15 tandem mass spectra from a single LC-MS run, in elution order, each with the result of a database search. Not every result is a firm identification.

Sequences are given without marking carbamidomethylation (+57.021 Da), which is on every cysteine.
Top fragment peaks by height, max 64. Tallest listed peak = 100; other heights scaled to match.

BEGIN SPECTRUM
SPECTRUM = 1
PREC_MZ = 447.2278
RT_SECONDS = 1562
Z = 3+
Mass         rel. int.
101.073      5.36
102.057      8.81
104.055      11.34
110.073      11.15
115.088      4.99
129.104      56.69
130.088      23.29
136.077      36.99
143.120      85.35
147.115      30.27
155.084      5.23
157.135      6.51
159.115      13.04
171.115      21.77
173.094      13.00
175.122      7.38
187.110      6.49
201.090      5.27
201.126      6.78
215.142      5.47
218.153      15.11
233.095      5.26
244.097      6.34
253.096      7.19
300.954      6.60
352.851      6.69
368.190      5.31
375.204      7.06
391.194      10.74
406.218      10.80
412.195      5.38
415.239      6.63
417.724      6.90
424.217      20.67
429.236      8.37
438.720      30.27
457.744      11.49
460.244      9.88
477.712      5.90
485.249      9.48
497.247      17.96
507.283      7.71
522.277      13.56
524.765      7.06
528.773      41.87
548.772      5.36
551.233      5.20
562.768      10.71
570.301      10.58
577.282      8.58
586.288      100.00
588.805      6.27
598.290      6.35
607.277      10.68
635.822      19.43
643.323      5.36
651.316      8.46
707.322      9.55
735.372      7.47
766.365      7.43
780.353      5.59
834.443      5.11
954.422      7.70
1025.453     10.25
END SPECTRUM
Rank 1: YNEVVKEDSTR (0.70)
Measured neutral mass: 1338.662 Da
What each peak is:
- 175.122: y1
- 607.277: y5
- 735.372: y6
- 368.190: y6++
- 834.443: y7
- 417.724: y7++
- 588.805: y10++
- 102.057: immonium E
- 136.077: immonium Y

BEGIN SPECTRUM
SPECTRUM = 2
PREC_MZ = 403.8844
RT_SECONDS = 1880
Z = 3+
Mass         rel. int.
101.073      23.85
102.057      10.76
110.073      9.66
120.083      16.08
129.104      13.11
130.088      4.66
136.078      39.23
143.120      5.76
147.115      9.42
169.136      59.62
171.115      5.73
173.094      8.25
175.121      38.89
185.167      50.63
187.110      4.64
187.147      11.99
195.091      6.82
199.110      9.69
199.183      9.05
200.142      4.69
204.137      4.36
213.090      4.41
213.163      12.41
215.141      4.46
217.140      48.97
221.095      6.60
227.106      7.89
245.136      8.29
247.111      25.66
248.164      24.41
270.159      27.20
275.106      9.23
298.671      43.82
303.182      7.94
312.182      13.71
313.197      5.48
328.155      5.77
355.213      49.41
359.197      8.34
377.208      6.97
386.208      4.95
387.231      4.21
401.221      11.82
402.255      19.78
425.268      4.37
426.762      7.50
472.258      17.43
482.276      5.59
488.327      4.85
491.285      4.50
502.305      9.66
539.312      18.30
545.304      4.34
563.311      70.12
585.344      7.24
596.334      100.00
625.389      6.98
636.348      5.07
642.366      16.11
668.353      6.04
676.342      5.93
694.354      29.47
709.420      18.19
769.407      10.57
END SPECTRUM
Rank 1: PETLTENIHR (0.90)
Elemental formula: C51H84N16O18; Theoretical neutral mass: 1208.6149 Da; Share of listed intensity explained: 15%; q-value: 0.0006; Organism: Carnobacterium maltaromaticum; Measured neutral mass: 1208.631 Da; Cleavage: one end was not made by the enzyme; Residues the ladder does not order: P1-E2
What each peak is:
- 175.121: y1
- 312.182: y2
- 425.268: y3
- 539.312: y4
- 270.159: y4++
- 668.353: y5
- 769.407: y6
- 227.106: b2
- 328.155: b3
- 199.110: a2
- 102.057: immonium E
- 110.073: immonium H

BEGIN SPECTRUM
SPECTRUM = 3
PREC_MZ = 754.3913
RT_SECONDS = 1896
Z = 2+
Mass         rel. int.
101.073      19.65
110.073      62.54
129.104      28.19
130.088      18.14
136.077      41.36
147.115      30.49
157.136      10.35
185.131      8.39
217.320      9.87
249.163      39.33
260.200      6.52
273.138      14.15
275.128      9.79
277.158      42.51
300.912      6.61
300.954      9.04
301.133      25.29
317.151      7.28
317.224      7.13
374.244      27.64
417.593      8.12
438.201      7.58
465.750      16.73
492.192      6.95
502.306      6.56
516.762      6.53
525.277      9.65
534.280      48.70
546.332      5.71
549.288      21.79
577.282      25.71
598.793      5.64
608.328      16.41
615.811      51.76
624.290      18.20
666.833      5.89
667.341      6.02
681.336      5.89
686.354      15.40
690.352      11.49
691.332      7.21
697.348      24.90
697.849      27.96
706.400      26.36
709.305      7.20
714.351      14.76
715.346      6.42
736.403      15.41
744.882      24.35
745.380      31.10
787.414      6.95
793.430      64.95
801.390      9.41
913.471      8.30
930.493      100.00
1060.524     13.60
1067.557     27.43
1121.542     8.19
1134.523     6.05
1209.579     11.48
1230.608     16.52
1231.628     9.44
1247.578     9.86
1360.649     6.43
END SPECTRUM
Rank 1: IYYHHSGFQGGLK via the M+1 peak (0.99)
Elemental formula: C71H99N19O18; Theoretical neutral mass: 1505.7415 Da; Share of listed intensity explained: 81%; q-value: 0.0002; Measured neutral mass: 1506.768 Da (M+1 peak); Residues the ladder does not order: G7-F8
What each peak is:
- 147.115: y1
- 260.200: y2
- 317.224: y3
- 374.244: y4
- 502.306: y5
- 706.400: y7
- 793.430: y8
- 930.493: y9
- 465.750: y9++
- 1067.557: y10
- 534.280: y10++
- 1230.608: y11
- 615.811: y11++
- 697.348: y12++
- 277.158: b2
- 577.282: b4
- 714.351: b5
- 801.390: b6
- 1247.578: b11
- 624.290: b11++
- 1360.649: b12
- 129.104: y1-H2O
- 130.088: y1-NH3
- 913.471: y9-NH3
- 525.277: y10-H2O++
- 249.163: a2
- 549.288: a4
- 686.354: a5
- 744.882: prec-H2O++
- 745.380: prec-NH3++
- 273.138: int. YH-CO
- 275.128: int. HH
- 301.133: int. YH
- 101.073: immonium Q
- 110.073: immonium H
- 136.077: immonium Y
- 697.849: y12++ 13C

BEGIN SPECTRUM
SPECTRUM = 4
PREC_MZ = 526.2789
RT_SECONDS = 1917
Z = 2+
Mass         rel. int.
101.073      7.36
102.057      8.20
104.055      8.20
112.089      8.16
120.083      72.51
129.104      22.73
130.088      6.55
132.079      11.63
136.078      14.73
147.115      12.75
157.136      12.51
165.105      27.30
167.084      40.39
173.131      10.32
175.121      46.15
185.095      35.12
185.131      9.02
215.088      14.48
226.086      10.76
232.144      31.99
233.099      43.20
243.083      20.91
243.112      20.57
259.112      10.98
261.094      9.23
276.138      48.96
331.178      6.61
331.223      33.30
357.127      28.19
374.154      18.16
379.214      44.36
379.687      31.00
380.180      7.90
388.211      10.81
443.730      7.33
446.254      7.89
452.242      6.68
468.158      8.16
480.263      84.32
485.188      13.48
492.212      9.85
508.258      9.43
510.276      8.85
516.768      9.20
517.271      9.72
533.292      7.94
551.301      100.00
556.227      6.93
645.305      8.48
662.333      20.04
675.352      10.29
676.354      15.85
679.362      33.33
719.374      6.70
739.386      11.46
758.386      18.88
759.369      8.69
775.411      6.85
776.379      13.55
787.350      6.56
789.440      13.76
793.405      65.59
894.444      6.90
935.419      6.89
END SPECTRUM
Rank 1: FQLTDDRR via the M+1 peak (0.99)
Elemental formula: C44H71N15O15; Theoretical neutral mass: 1049.5254 Da; Share of listed intensity explained: 26%; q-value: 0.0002; Organism: Carnobacterium maltaromaticum; Measured neutral mass: 1050.543 Da (M+1 peak); Residues the ladder does not order: T4-D5
What each peak is:
- 175.121: y1
- 331.223: y2
- 446.254: y3
- 662.333: y5
- 775.411: y6
- 388.211: y6++
- 452.242: y7++
- 276.138: b2
- 645.305: y5-NH3
- 758.386: y6-NH3
- 443.730: y7-NH3++
- 259.112: b2-NH3
- 516.768: prec-H2O++
- 101.073: immonium Q
- 112.089: immonium R-NH3
- 120.083: immonium F
- 517.271: prec-H2O++ 13C

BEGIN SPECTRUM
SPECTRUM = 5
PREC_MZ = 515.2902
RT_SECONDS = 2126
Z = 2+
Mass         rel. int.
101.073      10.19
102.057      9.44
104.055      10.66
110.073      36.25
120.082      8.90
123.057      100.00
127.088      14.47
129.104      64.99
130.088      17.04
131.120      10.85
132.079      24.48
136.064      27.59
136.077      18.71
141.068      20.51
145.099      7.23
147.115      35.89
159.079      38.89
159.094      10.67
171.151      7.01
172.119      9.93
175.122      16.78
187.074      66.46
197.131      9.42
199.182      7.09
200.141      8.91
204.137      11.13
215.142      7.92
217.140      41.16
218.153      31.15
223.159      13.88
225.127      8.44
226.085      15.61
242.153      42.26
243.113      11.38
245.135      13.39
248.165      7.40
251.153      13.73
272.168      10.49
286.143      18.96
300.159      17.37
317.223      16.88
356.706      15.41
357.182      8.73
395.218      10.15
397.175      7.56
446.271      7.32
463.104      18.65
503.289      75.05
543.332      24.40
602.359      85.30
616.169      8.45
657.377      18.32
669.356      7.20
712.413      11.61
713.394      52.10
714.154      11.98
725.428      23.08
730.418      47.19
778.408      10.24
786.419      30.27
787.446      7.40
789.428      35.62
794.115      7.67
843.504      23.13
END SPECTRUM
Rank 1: GEIQVGEVAK (0.99)
Elemental formula: C44H76N12O16; Theoretical neutral mass: 1028.5502 Da; Share of listed intensity explained: 47%; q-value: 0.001; Measured neutral mass: 1028.566 Da; Cleavage: one end was not made by the enzyme; Residues the ladder does not order: G1-E2
What each peak is:
- 147.115: y1
- 218.153: y2
- 317.223: y3
- 446.271: y4
- 503.289: y5
- 602.359: y6
- 730.418: y7
- 843.504: y8
- 187.074: b2
- 300.159: b3
- 129.104: y1-H2O
- 130.088: y1-NH3
- 200.141: y2-H2O
- 712.413: y7-H2O
- 713.394: y7-NH3
- 356.706: y7-H2O++
- 159.079: a2
- 286.143: int. VGE
- 357.182: int. GEVA
- 101.073: immonium Q
- 102.057: immonium E

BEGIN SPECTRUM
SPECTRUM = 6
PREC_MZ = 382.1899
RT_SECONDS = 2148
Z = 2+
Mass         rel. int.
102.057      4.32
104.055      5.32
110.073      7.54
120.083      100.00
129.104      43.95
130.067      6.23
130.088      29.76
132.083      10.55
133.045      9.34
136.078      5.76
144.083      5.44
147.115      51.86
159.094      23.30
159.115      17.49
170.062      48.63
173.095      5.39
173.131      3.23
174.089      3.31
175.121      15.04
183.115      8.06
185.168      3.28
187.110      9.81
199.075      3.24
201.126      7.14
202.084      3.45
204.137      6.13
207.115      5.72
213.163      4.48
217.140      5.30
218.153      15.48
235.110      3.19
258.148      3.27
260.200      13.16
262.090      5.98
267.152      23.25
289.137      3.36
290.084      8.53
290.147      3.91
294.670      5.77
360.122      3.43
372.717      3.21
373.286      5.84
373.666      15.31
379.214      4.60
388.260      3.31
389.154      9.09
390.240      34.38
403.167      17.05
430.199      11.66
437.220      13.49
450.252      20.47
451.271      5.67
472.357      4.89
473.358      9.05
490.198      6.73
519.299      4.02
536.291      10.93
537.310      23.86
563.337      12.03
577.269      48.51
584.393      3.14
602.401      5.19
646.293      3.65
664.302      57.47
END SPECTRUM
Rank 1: VSFD(-h2o)DAK (0.50); else VSFDD(-h2o)AK (0.40)
Organism: Carnobacterium maltaromaticum; Measured neutral mass: 762.365 Da
What each peak is (top candidate):
- 147.115: y1
- 218.153: y2
- 430.199: y4
- 577.269: y5
- 289.137: y5++
- 664.302: y6
- 187.110: b2
- 129.104: y1-H2O
- 130.088: y1-NH3
- 201.126: y2-NH3
- 646.293: y6-H2O
- 159.115: a2
- 207.115: int. SF-CO
- 235.110: int. SF
- 360.122: int. FD(-h2o)D
- 120.083: immonium F

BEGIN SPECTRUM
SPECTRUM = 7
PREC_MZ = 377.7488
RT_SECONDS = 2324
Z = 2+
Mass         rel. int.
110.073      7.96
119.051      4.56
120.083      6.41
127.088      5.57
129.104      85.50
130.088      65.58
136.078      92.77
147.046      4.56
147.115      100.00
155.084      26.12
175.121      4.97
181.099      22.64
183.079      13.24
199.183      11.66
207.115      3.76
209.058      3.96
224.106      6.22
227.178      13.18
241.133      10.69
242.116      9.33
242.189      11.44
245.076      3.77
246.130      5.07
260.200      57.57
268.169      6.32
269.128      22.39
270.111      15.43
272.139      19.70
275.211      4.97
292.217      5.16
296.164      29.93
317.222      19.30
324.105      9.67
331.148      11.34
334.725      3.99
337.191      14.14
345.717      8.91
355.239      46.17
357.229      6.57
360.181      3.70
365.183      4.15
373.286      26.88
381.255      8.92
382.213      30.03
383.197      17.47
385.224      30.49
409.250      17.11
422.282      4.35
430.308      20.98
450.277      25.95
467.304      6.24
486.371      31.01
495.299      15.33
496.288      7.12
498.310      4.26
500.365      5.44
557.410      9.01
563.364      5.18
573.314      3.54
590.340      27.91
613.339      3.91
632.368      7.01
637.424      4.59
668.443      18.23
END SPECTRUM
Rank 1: NT(-h2o)ALIIK (0.90)
Elemental formula: C35H63N9O9; Theoretical neutral mass: 753.4749 Da; Share of listed intensity explained: 43%; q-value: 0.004; Organism: Carnobacterium maltaromaticum; Measured neutral mass: 753.483 Da; Residues the ladder does not order: N1-T2
What each peak is:
- 147.115: y1
- 260.200: y2
- 373.286: y3
- 486.371: y4
- 557.410: y5
- 269.128: b3
- 382.213: b4
- 495.299: b5
- 129.104: y1-H2O
- 130.088: y1-NH3
- 242.189: y2-H2O
- 365.183: b4-NH3
- 241.133: a3
- 467.304: a5
- 268.169: int. T(-h2o)AL
- 381.255: int. T(-h2o)ALI

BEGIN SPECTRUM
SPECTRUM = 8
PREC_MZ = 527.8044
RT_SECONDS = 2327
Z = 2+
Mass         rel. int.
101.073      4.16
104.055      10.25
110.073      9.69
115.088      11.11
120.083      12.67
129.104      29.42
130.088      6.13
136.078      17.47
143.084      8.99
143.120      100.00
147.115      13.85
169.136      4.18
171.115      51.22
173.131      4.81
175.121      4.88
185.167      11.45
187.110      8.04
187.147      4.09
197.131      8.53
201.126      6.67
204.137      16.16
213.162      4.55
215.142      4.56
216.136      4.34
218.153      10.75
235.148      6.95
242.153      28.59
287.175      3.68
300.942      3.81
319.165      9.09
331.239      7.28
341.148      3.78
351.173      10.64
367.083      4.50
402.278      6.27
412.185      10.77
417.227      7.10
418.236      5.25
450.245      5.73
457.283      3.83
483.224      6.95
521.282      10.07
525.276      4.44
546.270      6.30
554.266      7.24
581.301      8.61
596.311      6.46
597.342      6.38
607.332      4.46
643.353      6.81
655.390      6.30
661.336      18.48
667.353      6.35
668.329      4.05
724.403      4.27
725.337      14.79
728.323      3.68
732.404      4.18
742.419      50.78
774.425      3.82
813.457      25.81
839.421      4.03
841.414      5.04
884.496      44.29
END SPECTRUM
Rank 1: GIAASD(-h2o)GVAIAK (0.80)
Measured neutral mass: 1053.594 Da
What each peak is:
- 147.115: y1
- 218.153: y2
- 331.239: y3
- 402.278: y4
- 655.390: y7
- 742.419: y8
- 813.457: y9
- 884.496: y10
- 171.115: b2
- 242.153: b3
- 554.266: b7
- 129.104: y1-H2O
- 130.088: y1-NH3
- 201.126: y2-NH3
- 724.403: y8-H2O
- 143.120: a2
- 115.088: int. AA-CO
- 143.084: int. AA
- 341.148: int. SD(-h2o)GV

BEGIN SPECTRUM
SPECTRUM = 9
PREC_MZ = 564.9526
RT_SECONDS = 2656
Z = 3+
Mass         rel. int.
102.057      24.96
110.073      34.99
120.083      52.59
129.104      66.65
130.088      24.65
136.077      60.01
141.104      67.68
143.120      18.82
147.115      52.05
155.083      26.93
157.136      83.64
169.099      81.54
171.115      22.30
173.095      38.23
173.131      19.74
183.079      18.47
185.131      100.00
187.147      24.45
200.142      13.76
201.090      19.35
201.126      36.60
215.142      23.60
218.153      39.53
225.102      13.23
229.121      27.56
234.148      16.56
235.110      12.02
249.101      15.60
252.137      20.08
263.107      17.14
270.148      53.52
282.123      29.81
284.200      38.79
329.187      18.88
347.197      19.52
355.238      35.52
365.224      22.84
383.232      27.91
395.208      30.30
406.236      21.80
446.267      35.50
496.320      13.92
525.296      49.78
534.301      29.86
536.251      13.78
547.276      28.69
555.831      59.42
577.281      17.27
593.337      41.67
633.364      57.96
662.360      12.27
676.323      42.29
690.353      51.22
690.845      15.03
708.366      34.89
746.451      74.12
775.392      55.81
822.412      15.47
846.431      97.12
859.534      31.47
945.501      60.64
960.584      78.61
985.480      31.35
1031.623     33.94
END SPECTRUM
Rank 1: EALGSHIYNN(deam)FVEAK (0.95)
Elemental formula: C76H113N19O25; Theoretical neutral mass: 1691.8155 Da; Share of listed intensity explained: 31%; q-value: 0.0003; Organism: Carnobacterium maltaromaticum; Measured neutral mass: 1691.836 Da; Residues the ladder does not order: E1-A2, L3-Y8
What each peak is:
- 147.115: y1
- 218.153: y2
- 347.197: y3
- 446.267: y4
- 593.337: y5
- 822.412: y7
- 201.090: b2
- 985.480: b9
- 129.104: y1-H2O
- 130.088: y1-NH3
- 200.142: y2-H2O
- 201.126: y2-NH3
- 329.187: y3-H2O
- 183.079: b2-H2O
- 577.281: b6-H2O
- 102.057: a1
- 173.095: a2
- 282.123: int. GSH
- 395.208: int. LGSH
- 110.073: immonium H
- 120.083: immonium F
- 136.077: immonium Y

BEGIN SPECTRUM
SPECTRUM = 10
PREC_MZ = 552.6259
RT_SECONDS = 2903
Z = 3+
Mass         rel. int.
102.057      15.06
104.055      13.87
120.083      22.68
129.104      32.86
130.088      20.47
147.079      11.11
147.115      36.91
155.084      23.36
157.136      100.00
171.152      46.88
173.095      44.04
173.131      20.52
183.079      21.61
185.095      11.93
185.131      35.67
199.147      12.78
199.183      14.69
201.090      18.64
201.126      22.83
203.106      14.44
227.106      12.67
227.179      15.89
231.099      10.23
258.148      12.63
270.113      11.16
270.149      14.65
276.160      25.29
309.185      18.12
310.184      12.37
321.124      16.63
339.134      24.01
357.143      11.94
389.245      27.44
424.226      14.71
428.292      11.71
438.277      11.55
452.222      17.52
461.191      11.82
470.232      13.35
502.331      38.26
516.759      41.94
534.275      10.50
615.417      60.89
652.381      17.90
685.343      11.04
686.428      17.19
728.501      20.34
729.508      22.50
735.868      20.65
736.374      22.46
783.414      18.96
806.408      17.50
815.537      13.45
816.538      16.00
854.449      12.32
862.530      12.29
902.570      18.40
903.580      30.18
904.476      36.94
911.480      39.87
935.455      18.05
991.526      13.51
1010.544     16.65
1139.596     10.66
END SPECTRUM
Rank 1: ALTTEEVGAMVDKYK via the M+1 peak (0.99)
Elemental formula: C72H119N17O25S; Theoretical neutral mass: 1653.8284 Da; Share of listed intensity explained: 34%; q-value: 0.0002; Organism: Carnobacterium maltaromaticum; Measured neutral mass: 1654.856 Da (M+1 peak); Residues the ladder does not order: A1-L2, T4-E5, V11-D12
What each peak is:
- 147.115: y1
- 310.184: y2
- 438.277: y3
- 652.381: y5
- 783.414: y6
- 854.449: y7
- 911.480: y8
- 1010.544: y9
- 1139.596: y10
- 685.343: y12++
- 735.868: y13++
- 185.131: b2
- 129.104: y1-H2O
- 130.088: y1-NH3
- 147.079: y2-NH3++
- 157.136: a2
- 461.191: int. TTEE
- 102.057: immonium E
- 104.055: immonium M
- 736.374: y13++ 13C

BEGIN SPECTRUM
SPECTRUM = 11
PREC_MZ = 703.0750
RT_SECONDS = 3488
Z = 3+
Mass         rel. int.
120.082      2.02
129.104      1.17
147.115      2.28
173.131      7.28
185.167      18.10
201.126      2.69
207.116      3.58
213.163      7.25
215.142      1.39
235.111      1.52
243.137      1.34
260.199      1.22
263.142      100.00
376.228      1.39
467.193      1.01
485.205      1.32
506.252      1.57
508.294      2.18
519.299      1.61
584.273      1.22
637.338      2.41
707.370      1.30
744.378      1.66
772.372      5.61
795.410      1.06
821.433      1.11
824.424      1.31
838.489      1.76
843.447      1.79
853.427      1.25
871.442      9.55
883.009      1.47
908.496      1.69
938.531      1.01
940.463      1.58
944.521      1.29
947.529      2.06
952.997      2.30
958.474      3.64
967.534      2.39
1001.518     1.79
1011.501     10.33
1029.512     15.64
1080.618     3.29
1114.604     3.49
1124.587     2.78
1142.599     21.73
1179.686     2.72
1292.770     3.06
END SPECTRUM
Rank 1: LVETGNTVLVIEHNLDVIK via the M+1 peak (0.99)
Elemental formula: C94H160N24O30; Theoretical neutral mass: 2105.1732 Da; Share of listed intensity explained: 18%; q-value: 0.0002; Organism: Carnobacterium maltaromaticum; Measured neutral mass: 2106.203 Da (M+1 peak); Residues the ladder does not order: L1-V2, T4-V8, H13-V17
What each peak is:
- 147.115: y1
- 260.199: y2
- 838.489: y7
- 967.534: y8
- 1080.618: y9
- 1179.686: y10
- 1292.770: y11
- 883.009: y16++
- 947.529: y17++
- 213.163: b2
- 129.104: y1-H2O
- 938.531: y17-H2O++
- 185.167: a2

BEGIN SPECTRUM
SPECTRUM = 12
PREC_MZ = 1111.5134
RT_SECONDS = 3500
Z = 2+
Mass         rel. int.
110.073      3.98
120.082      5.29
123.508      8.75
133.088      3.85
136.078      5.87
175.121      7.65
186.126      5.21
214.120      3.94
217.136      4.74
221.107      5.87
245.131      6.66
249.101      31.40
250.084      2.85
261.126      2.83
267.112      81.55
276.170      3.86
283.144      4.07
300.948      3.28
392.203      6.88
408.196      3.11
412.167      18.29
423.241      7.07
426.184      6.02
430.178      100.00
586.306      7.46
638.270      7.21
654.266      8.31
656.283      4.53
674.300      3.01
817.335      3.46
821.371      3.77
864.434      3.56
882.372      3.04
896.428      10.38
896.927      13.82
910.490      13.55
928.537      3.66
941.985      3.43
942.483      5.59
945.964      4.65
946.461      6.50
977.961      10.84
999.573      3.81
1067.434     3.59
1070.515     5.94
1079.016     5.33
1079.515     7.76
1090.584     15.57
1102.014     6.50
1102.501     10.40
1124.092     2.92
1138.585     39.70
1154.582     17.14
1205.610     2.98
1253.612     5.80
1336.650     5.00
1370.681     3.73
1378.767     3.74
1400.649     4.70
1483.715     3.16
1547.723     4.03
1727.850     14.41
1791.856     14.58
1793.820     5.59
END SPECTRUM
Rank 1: EHYPFFM(ox)DPMPNLYFTR via the M+1 peak (0.98)
Elemental formula: C105H141N23O27S2; Theoretical neutral mass: 2219.9809 Da; Share of listed intensity explained: 77%; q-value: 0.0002; Organism: Carnobacterium maltaromaticum; Measured neutral mass: 2221.012 Da (M+1 peak); Residues the ladder does not order: E1-H2, P4-F5, P9-M10, P11-L13
What each peak is:
- 175.121: y1
- 276.170: y2
- 423.241: y3
- 586.306: y4
- 910.490: y7
- 1138.585: y9
- 1253.612: y10
- 1400.649: y11
- 1547.723: y12
- 1791.856: y14
- 896.428: y14++
- 977.961: y15++
- 267.112: b2
- 430.178: b3
- 674.300: b5
- 821.371: b6
- 1336.650: y11-CH4SO
- 1483.715: y12-CH4SO
- 1727.850: y14-CH4SO
- 945.964: y15-CH4SO++
- 249.101: b2-H2O
- 412.167: b3-H2O
- 1079.016: prec-CH4SO++
- 1102.014: prec-H2O++
- 1102.501: prec-NH3++
- 217.136: int. PF-CO
- 245.131: int. PF
- 261.126: int. YP
- 392.203: int. PFF
- 408.196: int. YPF
- 654.266: int. PFFM(ox)D
- 110.073: immonium H
- 120.082: immonium F
- 136.078: immonium Y
- 896.927: y14++ 13C
- 946.461: y15-CH4SO++ 13C
- 1079.515: prec-CH4SO++ 13C

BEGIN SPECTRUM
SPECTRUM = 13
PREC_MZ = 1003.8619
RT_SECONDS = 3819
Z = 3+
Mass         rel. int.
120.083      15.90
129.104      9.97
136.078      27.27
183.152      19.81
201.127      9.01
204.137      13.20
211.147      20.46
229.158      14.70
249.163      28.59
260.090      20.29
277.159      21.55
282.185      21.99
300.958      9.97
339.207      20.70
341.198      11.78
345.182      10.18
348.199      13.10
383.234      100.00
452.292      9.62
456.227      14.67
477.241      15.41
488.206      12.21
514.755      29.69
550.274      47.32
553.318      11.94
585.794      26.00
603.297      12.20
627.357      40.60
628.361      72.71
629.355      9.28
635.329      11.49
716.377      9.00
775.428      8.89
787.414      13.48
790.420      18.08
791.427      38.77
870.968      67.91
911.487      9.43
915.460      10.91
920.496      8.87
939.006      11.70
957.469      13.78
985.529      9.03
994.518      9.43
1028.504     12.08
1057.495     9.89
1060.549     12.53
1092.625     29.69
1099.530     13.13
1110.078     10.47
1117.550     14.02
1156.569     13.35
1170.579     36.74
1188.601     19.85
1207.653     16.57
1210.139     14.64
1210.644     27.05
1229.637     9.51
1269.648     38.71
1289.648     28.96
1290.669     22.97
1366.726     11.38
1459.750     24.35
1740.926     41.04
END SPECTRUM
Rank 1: IPENVTSSEAAAVPLAGLTAW(ox)QALFDHGK (0.65); else PIENVTSSEAAAVPLAGLTAW(ox)QALFDHGK (0.05)
Measured neutral mass: 3008.564 Da
What each peak is (top candidate):
- 204.137: y2
- 341.198: y3
- 456.227: y4
- 603.297: y5
- 716.377: y6
- 787.414: y7
- 1117.550: y9
- 1188.601: y10
- 1289.648: y11
- 1459.750: y13
- 1740.926: y16
- 870.968: y16++
- 920.496: y17++
- 211.147: b2
- 957.469: b9
- 1028.504: b10
- 1099.530: b11
- 1170.579: b12
- 1269.648: b13
- 129.104: y1-H2O
- 550.274: y9-H2O++
- 585.794: y10-H2O++
- 911.487: y17-H2O++
- 183.152: a2
- 201.127: int. VT
- 282.185: int. PLA
- 339.207: int. AAVP
- 452.292: int. PLAGL
- 120.083: immonium F

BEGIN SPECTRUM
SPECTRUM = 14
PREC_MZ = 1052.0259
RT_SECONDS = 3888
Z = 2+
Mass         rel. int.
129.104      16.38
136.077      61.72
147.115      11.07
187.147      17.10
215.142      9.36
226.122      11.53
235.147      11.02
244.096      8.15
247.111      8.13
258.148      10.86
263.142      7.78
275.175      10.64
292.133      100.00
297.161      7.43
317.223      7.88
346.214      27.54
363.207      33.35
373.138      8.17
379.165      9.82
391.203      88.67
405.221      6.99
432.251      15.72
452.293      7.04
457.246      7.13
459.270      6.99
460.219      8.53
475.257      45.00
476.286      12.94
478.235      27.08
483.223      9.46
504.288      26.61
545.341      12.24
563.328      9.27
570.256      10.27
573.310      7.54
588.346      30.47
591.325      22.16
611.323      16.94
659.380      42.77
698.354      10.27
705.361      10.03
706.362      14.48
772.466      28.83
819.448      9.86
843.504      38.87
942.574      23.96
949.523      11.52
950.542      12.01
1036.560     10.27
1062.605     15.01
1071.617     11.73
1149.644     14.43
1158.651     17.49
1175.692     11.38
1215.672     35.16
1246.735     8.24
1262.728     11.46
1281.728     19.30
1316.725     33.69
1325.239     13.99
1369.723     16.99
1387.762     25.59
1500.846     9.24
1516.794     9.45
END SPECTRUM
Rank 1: TIDQEFGSFQEYILN(deam)GLK (0.80)
Measured neutral mass: 2102.037 Da
What each peak is:
- 147.115: y1
- 317.223: y3
- 432.251: y4
- 545.341: y5
- 1369.723: y12
- 1516.794: y13
- 215.142: b2
- 129.104: y1-H2O
- 187.147: a2
- 136.077: immonium Y

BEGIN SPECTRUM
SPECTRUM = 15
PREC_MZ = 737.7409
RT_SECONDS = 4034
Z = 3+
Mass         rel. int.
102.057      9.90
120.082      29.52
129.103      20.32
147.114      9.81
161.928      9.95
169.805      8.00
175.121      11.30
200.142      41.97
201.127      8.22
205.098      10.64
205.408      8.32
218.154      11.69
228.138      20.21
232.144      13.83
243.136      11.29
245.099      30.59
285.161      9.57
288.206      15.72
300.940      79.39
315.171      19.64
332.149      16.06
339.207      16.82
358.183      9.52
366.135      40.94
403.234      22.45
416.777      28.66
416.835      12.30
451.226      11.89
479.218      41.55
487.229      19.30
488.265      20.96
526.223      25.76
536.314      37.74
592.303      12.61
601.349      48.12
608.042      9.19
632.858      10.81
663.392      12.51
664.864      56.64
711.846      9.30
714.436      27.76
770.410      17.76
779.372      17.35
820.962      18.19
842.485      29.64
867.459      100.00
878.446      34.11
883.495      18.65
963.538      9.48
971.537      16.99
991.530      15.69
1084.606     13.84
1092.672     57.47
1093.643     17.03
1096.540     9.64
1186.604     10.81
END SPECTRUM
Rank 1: ISNIQDVLPM(ox)LEQIIQQGR (0.99)
Elemental formula: C95H163N27O31S; Theoretical neutral mass: 2210.1729 Da; Share of listed intensity explained: 29%; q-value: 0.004; Measured neutral mass: 2210.201 Da; Residues the ladder does not order: I1-S2, I4-V7, P9-M10
What each peak is:
- 175.121: y1
- 232.144: y2
- 488.265: y4
- 601.349: y5
- 714.436: y6
- 842.485: y7
- 971.537: y8
- 1084.606: y9
- 664.864: y11++
- 201.127: b2
- 315.171: b3
- 770.410: b7
- 883.495: b8
- 632.858: y11-CH4SO++
- 963.538: b9-NH3
- 358.183: int. LPM(ox)
- 487.229: int. PM(ox)LE
- 102.057: immonium E

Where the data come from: The digest was prepared with trypsin. Which instrument and fragmentation? Q Exactive HF-X and HCD.